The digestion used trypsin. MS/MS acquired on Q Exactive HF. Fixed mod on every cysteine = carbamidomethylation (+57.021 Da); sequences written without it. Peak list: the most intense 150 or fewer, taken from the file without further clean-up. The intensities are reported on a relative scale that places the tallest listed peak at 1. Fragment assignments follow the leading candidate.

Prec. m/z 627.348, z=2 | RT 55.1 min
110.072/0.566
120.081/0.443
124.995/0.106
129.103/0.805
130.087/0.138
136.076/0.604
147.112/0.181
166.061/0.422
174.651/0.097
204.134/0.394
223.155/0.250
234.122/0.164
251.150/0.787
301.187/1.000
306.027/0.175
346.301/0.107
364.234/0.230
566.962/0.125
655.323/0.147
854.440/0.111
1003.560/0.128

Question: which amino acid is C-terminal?
Residue: lysine (K).

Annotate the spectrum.
110.072 H immonium | 120.081 F immonium | 129.103 y1-18 | 130.087 y1-17 | 147.112 y1 | 204.134 y2 | 223.155 a2 | 251.150 b2 | 301.187 y3 | 364.234 b3 | 854.440 b7

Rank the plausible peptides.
{"IHLFDIDVPGK": "high"}

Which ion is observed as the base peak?
Ion y3 is the peak at m/z 301.187: the last 3 residues (PGK), charge 1+.

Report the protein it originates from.
Omega-amidase NIT2 (NIT2, Q9NQR4), residues 113 to 123.

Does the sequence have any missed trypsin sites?
Missed cleavages: none.